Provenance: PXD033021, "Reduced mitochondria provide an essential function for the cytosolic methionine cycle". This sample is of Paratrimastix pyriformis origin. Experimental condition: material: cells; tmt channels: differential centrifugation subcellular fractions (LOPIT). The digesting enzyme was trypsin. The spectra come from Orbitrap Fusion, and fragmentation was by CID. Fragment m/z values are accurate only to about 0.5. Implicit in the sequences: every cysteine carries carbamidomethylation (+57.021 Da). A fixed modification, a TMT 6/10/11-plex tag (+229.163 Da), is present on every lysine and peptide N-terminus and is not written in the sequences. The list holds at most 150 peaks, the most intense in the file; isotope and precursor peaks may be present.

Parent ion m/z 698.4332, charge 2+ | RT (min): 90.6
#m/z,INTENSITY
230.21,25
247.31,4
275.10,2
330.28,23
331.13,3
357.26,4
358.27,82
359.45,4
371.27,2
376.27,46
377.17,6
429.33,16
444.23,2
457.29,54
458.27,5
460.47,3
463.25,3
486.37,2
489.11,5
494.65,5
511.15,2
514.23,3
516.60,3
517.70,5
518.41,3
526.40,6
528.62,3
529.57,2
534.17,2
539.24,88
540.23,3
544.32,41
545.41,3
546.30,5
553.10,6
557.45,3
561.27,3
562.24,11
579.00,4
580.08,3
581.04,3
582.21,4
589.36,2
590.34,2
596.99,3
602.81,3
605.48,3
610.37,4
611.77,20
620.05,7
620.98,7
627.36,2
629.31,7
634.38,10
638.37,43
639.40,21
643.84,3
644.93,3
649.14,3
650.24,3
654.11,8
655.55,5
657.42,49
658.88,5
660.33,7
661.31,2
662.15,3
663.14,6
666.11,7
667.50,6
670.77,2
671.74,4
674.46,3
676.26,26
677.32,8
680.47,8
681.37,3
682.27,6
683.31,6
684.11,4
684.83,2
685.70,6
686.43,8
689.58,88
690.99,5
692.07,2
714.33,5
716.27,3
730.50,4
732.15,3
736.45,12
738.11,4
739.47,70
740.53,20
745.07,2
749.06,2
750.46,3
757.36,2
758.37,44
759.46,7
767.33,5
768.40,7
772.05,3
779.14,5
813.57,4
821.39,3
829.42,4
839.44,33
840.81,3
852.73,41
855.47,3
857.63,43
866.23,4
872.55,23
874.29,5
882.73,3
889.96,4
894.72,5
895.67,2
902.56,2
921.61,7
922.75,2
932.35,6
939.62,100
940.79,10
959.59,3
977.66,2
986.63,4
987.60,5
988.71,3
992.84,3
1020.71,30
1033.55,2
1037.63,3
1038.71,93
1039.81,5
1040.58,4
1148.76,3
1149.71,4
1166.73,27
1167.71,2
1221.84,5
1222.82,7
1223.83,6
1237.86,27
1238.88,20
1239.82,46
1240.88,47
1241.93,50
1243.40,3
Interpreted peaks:
330.28 → a1+
358.27 → b1+
359.45 → b1+ isotope
376.27 → y1+
377.17 → y1+ isotope
429.33 → a2+
457.29 → b2+
458.27 → b2+ isotope
526.40 → b3-H2O+
539.24 → y2+
540.23 → y2+ isotope
544.32 → b3+
545.41 → b3+ isotope
638.37 → y3+
657.42 → b4+
689.58 → precursor-H2O++
739.47 → y4+
740.53 → y4+ isotope
758.37 → b5+
759.46 → b5+ isotope
852.73 → y5+
857.63 → b6+
921.61 → y6-H2O+
922.75 → y6-H2O+ isotope
939.62 → y6+
940.79 → y6+ isotope
1020.71 → b7+
1038.71 → y7+
1039.81 → y7+ isotope
First choice: QVSLTVYK [0.99]
Modifications: only the fixed ones | Formula: C59[13C]8H112N12[15N]2O17 | Calculated mass: 1394.8539 Da | Error: -1.5 ppm | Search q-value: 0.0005 | Precursor neutral mass: 1394.852 Da | Residues the ladder does not order: none